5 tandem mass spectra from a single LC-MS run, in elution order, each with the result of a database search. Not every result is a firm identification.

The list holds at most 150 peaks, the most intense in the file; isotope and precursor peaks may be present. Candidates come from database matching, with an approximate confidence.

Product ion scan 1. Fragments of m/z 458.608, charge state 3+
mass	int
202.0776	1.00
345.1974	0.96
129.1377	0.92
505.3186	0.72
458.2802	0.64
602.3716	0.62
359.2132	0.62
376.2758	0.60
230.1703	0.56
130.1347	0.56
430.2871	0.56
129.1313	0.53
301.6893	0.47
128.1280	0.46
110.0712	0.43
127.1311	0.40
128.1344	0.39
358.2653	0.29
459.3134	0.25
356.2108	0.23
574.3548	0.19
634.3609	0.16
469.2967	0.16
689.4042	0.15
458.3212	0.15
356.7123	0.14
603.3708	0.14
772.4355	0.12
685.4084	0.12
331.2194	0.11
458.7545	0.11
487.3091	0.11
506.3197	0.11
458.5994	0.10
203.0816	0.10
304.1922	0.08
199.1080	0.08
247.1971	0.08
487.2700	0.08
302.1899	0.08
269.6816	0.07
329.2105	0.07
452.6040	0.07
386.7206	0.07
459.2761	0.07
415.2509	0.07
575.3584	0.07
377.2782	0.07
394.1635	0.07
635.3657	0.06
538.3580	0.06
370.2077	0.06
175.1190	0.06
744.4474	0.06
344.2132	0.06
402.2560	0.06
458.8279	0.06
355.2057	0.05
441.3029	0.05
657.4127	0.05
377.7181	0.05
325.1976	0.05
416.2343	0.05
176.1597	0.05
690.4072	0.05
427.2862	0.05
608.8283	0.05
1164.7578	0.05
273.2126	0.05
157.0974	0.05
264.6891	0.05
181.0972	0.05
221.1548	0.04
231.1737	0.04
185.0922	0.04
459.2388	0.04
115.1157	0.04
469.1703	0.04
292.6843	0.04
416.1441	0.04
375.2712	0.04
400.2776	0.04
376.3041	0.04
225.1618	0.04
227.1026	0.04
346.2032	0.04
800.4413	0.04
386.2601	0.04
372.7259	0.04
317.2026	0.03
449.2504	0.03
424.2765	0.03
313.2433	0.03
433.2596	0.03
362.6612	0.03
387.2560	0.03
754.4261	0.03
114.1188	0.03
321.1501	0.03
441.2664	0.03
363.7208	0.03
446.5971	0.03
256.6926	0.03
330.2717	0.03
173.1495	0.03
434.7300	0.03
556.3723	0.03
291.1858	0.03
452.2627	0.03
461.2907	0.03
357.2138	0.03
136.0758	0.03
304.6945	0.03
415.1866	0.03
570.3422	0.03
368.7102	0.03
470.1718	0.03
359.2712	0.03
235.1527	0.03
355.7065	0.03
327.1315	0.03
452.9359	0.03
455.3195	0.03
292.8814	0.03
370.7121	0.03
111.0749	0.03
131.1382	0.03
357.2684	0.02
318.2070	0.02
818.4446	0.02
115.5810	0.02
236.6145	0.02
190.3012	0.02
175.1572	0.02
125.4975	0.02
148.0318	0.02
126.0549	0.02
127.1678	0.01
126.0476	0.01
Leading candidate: K(tmt)PTESPEK(tmt)
Confidence: toss-up
Runners-up: (tmt)-KPTESPEK(tmt) (long shot)
Too few site-determining ions to place the modification firmly.
Fragment assignments for the leading candidate: tag reporter (127.1311), tag reporter (128.1280), tag reporter (128.1344), tag reporter (129.1313), tag reporter (129.1377), tag reporter (130.1347), tag reporter (131.1382), intact tag (230.1703), intact tag iso1 (231.1737), b3-H2O 2+ (269.6816), y3-H2O 2+ (292.6843), y3 2+ (301.6893), y3 2+ iso1 (302.1899), a1 (330.2717), y1-H2O (358.2653), y1-H2O iso1 (359.2712), y1 (376.2758), y1 iso1 (377.2782), b5-H2O 2+ (377.7181), b5 2+ (386.7206), precursor-H2O 3+ (452.6040), precursor-H2O 3+ iso1 (452.9359), b2 (455.3195), y2-H2O (487.3091), y2 (505.3186), y2 iso1 (506.3197), b3-H2O (538.3580), y3 (602.3716), y3 iso1 (603.3708), a4 (657.4127), b4 (685.4084), y4 (689.4042), y4 iso1 (690.4072), a5 (744.4474), b5-H2O (754.4261), b5 (772.4355), y5-H2O (800.4413), y5 (818.4446)

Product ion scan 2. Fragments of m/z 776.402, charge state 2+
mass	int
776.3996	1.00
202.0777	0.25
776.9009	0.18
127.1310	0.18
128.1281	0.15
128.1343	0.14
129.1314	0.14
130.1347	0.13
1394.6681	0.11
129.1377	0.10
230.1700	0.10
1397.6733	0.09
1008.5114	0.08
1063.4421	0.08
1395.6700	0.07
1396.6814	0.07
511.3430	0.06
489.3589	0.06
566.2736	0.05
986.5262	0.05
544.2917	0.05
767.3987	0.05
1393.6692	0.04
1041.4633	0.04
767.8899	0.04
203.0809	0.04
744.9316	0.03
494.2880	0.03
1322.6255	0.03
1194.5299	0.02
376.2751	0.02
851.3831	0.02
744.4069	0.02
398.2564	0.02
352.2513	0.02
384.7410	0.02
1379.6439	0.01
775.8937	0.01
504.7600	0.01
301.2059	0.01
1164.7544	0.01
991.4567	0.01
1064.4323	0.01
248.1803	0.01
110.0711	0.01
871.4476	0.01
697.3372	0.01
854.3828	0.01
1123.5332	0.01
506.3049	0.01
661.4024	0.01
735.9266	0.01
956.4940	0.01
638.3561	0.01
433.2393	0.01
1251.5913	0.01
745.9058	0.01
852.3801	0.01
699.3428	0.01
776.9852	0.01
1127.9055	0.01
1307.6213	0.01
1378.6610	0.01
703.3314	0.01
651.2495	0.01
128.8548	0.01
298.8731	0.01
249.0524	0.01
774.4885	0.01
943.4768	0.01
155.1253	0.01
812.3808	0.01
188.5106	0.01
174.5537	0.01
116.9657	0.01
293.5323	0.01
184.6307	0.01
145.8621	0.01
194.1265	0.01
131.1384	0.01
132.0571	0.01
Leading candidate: (tmt)-AQDHMNDLK(tmt) with a sodium ion in place of a proton (+21.982 Da); the site is not settled
Confidence: very likely
Fragment assignments: immonium H (110.0711), tag reporter (127.1310), tag reporter (128.1281), tag reporter (128.1343), tag reporter (129.1314), tag reporter (129.1377), tag reporter (130.1347), tag reporter (131.1384), intact tag (230.1700), b1 (301.2059), y1 (376.2751), y2 (489.3589), y6 2+ (504.7600), b3 (544.2917), precursor-H2O 2+ (767.3987), precursor-NH3 2+ (767.8899), precursor 2+ (776.3996), precursor 2+ iso1 (776.9009), b5 (812.3808), y5 (871.4476), y6 (1008.5114), b7 (1063.4421), y7 (1123.5332), y8 (1251.5913)

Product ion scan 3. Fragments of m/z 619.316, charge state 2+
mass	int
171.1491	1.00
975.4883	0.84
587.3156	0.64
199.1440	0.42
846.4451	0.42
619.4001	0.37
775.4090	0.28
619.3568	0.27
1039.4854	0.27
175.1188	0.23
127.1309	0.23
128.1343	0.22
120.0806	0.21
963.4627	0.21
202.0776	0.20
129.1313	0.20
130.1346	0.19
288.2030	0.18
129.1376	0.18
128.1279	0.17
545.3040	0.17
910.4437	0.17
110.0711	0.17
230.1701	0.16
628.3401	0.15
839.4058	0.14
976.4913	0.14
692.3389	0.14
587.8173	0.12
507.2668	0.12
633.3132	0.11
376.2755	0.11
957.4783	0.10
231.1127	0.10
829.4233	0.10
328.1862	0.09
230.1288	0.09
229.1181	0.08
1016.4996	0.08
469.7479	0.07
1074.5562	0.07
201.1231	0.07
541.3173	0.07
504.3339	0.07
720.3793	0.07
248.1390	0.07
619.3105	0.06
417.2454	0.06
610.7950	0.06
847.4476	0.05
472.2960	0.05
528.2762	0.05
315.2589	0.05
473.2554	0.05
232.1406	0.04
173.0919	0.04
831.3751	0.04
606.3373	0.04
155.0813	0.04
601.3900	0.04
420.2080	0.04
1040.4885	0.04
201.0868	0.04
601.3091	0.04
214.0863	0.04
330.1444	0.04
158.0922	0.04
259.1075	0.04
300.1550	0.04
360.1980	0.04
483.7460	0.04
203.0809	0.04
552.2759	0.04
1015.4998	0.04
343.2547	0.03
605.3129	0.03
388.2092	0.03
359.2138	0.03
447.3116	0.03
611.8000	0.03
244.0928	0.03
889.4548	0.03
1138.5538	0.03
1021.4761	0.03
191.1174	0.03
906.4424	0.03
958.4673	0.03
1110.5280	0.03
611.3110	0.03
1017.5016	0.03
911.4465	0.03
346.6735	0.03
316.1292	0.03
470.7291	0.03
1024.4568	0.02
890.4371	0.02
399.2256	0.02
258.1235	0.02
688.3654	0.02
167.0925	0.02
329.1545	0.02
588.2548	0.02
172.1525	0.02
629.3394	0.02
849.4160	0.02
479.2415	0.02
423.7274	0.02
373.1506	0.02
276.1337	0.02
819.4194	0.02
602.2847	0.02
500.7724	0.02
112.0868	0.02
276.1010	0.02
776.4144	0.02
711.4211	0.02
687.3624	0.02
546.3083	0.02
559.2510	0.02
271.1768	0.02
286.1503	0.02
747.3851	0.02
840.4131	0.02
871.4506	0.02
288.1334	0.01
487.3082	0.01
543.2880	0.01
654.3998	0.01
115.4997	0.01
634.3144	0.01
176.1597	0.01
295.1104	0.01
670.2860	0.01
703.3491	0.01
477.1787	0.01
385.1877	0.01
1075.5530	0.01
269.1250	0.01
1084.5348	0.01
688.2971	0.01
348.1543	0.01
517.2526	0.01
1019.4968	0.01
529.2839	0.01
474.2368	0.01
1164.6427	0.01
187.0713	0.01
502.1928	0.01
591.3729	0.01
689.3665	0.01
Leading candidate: VVEAFM(ox)QEIR
Confidence: near certain
Modifications: oxidation on M6
Chemical formula: C54H88N14O17S
Cleavages seen: 9 of 9
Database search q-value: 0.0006
Fragment assignments: immonium R-NH3 (112.0868), immonium F (120.0806), tag reporter (127.1309), tag reporter (128.1279), tag reporter (128.1343), tag reporter (129.1313), tag reporter (129.1376), tag reporter (130.1346), y1-NH3 (158.0922), a2 (171.1491), a2 iso1 (172.1525), y1 (175.1188), b2 (199.1440), y2-NH3 (271.1768), y2 (288.2030), int VEA (300.1550), b3 (328.1862), int EAF-H2O (330.1444), y5 2+ (346.6735), int EAF (348.1543), y6-CH4SO 2+ (388.2092), b4 (399.2256), y3 (417.2454), y6 2+ (420.2080), b5-H2O (528.2762), b5-H2O iso1 (529.2839), y4 (545.3040), y4 iso1 (546.3083), precursor-CH4SO 2+ (587.3156), precursor-CH4SO 2+ iso1 (587.8173), y5-CH4SO (628.3401), y5-CH4SO iso1 (629.3394), y5 (692.3389), y6-CH4SO (775.4090), y6-CH4SO iso1 (776.4144), y6 (839.4058), y6 iso1 (840.4131), y7-CH4SO (846.4451), y7-CH4SO iso1 (847.4476), y7 (910.4437), y7 iso1 (911.4465), y8-CH4SO (975.4883), y8-CH4SO iso1 (976.4913), y8-H2O (1021.4761), y8 (1039.4854), y8 iso1 (1040.4885), y9-CH4SO (1074.5562), y9-CH4SO iso1 (1075.5530), y9 (1138.5538)

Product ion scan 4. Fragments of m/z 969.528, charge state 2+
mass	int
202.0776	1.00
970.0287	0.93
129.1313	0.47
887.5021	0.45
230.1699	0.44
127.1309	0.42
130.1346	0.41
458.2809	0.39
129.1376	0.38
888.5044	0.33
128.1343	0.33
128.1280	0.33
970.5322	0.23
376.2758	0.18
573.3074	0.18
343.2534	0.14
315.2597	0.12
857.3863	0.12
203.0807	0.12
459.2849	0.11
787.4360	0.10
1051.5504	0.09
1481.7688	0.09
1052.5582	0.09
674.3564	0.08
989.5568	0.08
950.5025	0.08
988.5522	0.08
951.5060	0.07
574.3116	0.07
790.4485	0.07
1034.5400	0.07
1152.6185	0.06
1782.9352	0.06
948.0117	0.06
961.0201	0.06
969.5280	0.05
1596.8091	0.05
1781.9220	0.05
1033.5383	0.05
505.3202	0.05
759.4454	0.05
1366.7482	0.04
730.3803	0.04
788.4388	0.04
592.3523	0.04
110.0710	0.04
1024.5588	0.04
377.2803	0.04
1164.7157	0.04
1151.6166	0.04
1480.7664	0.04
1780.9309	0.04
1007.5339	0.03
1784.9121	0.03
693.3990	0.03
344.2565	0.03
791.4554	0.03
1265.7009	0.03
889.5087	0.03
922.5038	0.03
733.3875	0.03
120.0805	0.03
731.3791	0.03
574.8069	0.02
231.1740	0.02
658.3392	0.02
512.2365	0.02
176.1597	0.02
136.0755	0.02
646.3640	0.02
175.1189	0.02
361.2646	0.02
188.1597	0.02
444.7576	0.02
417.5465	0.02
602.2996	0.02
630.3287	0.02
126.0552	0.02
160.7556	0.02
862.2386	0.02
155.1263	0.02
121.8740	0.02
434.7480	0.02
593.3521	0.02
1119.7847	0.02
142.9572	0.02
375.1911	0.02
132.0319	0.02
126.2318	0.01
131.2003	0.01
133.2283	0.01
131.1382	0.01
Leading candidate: (tmt)-IN(deam)DTIYTPPTSEK(tmt)
Confidence: near certain
Modifications: a TMT 6/10/11-plex tag on the N-terminus, deamidation on N2 and a TMT 6/10/11-plex tag on K13
Chemical formula: C81[13C]8H142N16[15N]2O29
Cleavages seen: 12 of 12
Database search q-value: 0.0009
Fragment assignments: tag reporter (127.1309), tag reporter (128.1280), tag reporter (128.1343), tag reporter (129.1313), tag reporter (129.1376), tag reporter (130.1346), tag reporter (131.1382), immonium Y (136.0755), intact tag (230.1699), intact tag iso1 (231.1740), a1 (315.2597), b1 (343.2534), b1 iso1 (344.2565), y1 (376.2758), y1 iso1 (377.2803), b2 (458.2809), b2 iso1 (459.2849), y2 (505.3202), int PPTSE (512.2365), b3 (573.3074), b3 iso1 (574.3116), y3 (592.3523), y3 iso1 (593.3521), a4 (646.3640), b4 (674.3564), y4 (693.3990), a5 (759.4454), b5 (787.4360), b5 iso1 (788.4388), y5 (790.4485), y5 iso1 (791.4554), y6 (887.5021), y6 iso1 (888.5044), y6 iso2 (889.5087), a6 (922.5038), b6 (950.5025), b6 iso1 (951.5060), precursor-NH3 2+ (961.0201), precursor 2+ (969.5280), y7 (988.5522), y7 iso1 (989.5568), b7-H2O (1033.5383), b7 (1051.5504), b7 iso1 (1052.5582), y8 (1151.6166), y11 (1480.7664)

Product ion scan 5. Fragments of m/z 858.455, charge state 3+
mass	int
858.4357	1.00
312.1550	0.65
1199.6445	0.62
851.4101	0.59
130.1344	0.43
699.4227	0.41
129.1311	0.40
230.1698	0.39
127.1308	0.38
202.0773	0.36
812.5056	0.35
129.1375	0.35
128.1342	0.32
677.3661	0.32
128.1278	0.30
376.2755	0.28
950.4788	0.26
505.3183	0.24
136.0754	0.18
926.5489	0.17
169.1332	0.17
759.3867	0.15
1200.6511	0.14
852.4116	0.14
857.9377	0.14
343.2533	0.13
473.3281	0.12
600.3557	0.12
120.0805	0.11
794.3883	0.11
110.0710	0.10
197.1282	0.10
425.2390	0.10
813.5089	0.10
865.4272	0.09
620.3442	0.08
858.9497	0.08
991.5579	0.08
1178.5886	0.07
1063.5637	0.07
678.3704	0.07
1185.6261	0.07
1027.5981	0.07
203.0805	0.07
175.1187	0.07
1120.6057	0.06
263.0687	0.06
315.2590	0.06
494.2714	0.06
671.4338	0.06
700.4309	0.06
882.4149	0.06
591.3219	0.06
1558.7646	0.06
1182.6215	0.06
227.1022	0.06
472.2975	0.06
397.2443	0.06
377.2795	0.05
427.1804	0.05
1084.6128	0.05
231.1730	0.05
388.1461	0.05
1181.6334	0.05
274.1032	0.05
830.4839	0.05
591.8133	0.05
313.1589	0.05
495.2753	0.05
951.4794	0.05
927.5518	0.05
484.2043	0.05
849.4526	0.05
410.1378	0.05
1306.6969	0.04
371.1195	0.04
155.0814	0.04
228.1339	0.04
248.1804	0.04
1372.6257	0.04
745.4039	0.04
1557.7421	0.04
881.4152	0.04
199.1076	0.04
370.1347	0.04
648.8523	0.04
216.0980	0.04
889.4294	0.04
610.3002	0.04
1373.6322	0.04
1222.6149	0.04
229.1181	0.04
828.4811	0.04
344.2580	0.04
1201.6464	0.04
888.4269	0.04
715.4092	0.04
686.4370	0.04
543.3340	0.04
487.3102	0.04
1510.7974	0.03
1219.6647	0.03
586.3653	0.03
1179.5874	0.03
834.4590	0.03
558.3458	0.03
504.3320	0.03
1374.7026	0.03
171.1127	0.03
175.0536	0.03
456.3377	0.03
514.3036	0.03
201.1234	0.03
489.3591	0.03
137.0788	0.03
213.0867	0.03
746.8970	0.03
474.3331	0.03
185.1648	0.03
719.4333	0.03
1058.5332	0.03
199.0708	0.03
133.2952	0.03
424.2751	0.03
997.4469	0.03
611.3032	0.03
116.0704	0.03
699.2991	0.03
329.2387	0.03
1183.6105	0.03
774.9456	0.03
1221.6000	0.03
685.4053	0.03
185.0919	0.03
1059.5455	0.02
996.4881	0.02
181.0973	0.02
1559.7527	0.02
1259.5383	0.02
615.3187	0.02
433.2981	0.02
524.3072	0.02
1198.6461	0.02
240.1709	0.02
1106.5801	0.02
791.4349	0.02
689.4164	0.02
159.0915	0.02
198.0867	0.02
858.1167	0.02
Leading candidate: (tmt)-IEAGVINTGDPVDVVGMGDEK(tmt)
Confidence: likely
Fragment assignments: tag reporter (127.1308), tag reporter (128.1278), tag reporter (128.1342), tag reporter (129.1311), tag reporter (129.1375), tag reporter (130.1344), int AGV (228.1339), intact tag (230.1698), intact tag iso1 (231.1730), int TGD (274.1032), int DPV (312.1550), int DPV iso1 (313.1589), a1 (315.2590), b1 (343.2533), b1 iso1 (344.2580), y1 (376.2755), y1 iso1 (377.2795), int NTGD (388.1461), int DPVD (427.1804), b2 (472.2975), y2-H2O (487.3102), y2 (505.3183), b3 (543.3340), b4 (600.3557), y3 (620.3442), y4 (677.3661), y4 iso1 (678.3704), b5 (699.4227), b5 iso1 (700.4309), b6 (812.5056), b6 iso1 (813.5089), y6 (865.4272), b7 (926.5489), b7 iso1 (927.5518), b8 (1027.5981), y8 (1063.5637), b9 (1084.6128), y9 (1178.5886), y9 iso1 (1179.5874), b10-H2O (1181.6334), b10-NH3 (1182.6215), b10 (1199.6445), b10 iso1 (1200.6511), b10 iso2 (1201.6464), y11 (1374.7026), b13 (1510.7974)

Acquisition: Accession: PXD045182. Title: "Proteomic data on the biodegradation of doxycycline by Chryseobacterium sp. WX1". Sample from Chryseobacterium sp. P567. Experimental condition: strain: WX1; material: cells; time: 24 h; medium: doxycycline degradation medium. Proteins were cut into peptides with trypsin. Mass spectrometer Orbitrap Exploris 480, fragmentation HCD.